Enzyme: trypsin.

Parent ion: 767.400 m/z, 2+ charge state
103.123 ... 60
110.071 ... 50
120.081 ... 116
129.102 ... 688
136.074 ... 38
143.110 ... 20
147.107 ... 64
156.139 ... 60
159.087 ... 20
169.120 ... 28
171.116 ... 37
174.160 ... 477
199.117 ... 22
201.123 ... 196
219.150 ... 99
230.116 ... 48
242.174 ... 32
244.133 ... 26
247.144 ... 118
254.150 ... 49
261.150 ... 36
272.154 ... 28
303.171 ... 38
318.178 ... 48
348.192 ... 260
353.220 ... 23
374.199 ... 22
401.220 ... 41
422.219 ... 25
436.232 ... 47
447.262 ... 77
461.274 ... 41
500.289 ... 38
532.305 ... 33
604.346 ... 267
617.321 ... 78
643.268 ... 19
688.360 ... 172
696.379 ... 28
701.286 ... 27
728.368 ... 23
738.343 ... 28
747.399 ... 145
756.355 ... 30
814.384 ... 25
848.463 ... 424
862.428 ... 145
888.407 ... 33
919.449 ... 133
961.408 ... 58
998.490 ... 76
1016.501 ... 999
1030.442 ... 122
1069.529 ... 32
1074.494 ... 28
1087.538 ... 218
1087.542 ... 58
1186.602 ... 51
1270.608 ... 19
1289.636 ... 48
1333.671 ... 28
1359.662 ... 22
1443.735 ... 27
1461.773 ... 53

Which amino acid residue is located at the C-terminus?
K, lysine.

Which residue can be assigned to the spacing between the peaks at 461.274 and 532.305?
Here the gap is 71.031, a match for alanine (A) with its residue mass of 71.037.

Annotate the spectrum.
* 461.274 = y5+
* 532.305 = y6+
* 747.399 = y9+
* 374.199 = y9++
* 862.428 = y10+
* 919.449 = y11+
* 1016.501 = y12+
* 1087.538 = y13+
* 1186.602 = y14+
* 1333.671 = y15+
* 201.123 = b2+
* 348.192 = b3+
* 447.262 = b4+
* 129.102 = y1-H2O+
* 998.490 = y12-H2O+
* 1069.529 = y13-H2O+
* 500.289 = b5-H2O+
* 219.150 = internal VF-CO
* 247.144 = internal VF
* 120.081 = Imm-F

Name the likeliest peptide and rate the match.
TVFVAPGN(+0.98)GGTASLGGK (prob. 99%)